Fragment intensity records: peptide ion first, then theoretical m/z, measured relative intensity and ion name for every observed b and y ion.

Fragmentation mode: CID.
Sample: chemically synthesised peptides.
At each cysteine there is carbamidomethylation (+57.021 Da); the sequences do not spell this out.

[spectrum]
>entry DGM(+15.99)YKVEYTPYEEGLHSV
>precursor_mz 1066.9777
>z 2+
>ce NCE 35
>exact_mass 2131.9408
MZ	Abund	ion
320.091	2	b3
342.177	5	y3
455.261	6	y4
483.154	5	b4
512.283	6	y5
566.269	1	y10^2
611.249	5	b5
641.325	7	y6
682.297	2	b11^2
710.318	19	b6
712.322	1	y12^2
770.368	7	y7
811.340	4	b13^2
825.904	14	y14^2
839.360	17	b7
896.393	1	b15^2
907.436	12	y15^2
933.431	10	y8
964.922	42	b16^2
980.953	4	y16^2
1002.424	30	b8
1008.438	30	b17^2
1009.464	74	y17^2
1030.484	100	y9
1103.471	28	b9
1131.532	48	y10
1294.595	32	y11
1363.588	4	b11
1423.638	40	y12
1492.630	9	b12
1522.706	32	y13
1621.673	9	b13
1650.801	4	y14
1678.694	2	b14
1791.778	14	b15

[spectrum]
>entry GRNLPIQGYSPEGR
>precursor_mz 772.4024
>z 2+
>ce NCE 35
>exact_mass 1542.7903
MZ	Abund	ion
232.140	26	y2
328.173	15	b3
361.183	4	y3
390.230	1	b7^2
441.257	29	b4
458.236	20	y4
503.751	1	y9^2
538.310	3	b5
543.788	11	b10^2
545.268	19	y5
552.278	6	y10^2
592.315	2	b11^2
608.820	5	y11^2
651.394	18	b6
656.836	2	b12^2
665.841	2	y12^2
685.347	2	b13^2
708.331	20	y6
743.892	6	y13^2
765.353	40	y7
779.452	14	b7
836.474	9	b8
893.411	24	y8
999.537	25	b9
1006.495	11	y9
1086.569	47	b10
1103.548	100	y10
1183.622	2	b11
1216.632	18	y11
1312.664	80	b12
1330.675	26	y12
1369.686	14	b13

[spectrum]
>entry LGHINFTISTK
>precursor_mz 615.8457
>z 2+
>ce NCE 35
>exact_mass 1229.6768
MZ	Abund	ion
248.160	2	y2
308.172	20	b3
335.193	8	y3
421.256	10	b4
448.277	3	y4
492.269	2	b9^2
530.793	100	y9^2
535.299	4	b5
542.793	3	b10^2
549.324	8	y5
559.304	26	y10^2
682.367	4	b6
696.393	8	y6
783.415	4	b7
810.436	62	y7
896.499	9	b8
923.520	32	y8
983.531	3	b9
1084.579	2	b10

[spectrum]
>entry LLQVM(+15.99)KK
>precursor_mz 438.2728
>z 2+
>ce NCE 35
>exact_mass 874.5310
MZ	Abund	ion
147.113	27	y1
227.175	44	b2
261.159	100	y4^2
275.208	8	y2
325.189	57	y5^2
355.234	28	b3
365.220	22	b6^2
381.731	73	y6^2
422.243	30	y3
454.302	27	b4
521.312	50	y4
601.338	58	b5
649.370	27	y5
729.433	29	b6
762.454	33	y6